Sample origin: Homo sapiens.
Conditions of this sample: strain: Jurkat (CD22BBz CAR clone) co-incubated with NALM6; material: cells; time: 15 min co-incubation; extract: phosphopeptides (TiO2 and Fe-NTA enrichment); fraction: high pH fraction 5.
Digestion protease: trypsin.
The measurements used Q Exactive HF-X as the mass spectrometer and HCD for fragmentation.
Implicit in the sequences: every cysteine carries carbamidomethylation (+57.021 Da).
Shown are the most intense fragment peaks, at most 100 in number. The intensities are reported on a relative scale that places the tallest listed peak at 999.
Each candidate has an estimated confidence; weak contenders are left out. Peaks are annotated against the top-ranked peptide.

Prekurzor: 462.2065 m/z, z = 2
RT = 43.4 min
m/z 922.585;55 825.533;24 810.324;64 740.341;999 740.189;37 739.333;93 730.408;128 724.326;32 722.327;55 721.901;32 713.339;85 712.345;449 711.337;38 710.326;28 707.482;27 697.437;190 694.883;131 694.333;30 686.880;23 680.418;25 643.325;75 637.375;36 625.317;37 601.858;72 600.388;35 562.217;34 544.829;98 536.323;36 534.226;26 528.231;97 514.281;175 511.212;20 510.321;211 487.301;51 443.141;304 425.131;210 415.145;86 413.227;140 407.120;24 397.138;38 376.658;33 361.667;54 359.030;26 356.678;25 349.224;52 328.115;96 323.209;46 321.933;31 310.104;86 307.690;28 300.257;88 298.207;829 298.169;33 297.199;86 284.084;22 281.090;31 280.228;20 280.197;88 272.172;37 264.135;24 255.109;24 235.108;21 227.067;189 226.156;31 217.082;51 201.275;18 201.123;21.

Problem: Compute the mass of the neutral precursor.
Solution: A neutral mass of 922.398 Da follows from (m/z − 1.00728) × 2.

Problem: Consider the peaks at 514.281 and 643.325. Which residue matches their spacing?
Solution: Here the gap is 129.044, a match for glutamate (E) with its residue mass of 129.043.

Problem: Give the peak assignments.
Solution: 298.207 (y2+); 514.281 (y4+); 643.325 (y5+); 810.324 (y6+); 281.090 (b2+); 280.197 (y2-H2O+); 625.317 (y5-H2O+); 712.345 (y6-H3PO4+); 356.678 (y6-H3PO4++); 528.231 (b5-H3PO4+)

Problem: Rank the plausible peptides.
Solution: LS[Phospho]ETDFK[Label:2H(4)]
Est. probability: 99%

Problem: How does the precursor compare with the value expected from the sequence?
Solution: Calc. m/z 462.2066, error -0.3 ppm.

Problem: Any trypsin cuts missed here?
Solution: Missed sites: 0.

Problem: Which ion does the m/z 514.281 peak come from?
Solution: Peak m/z 514.281 -> y4+: the last 4 residues (TDFK), charge 1+.

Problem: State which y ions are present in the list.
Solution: y2, y4, y5 and y6.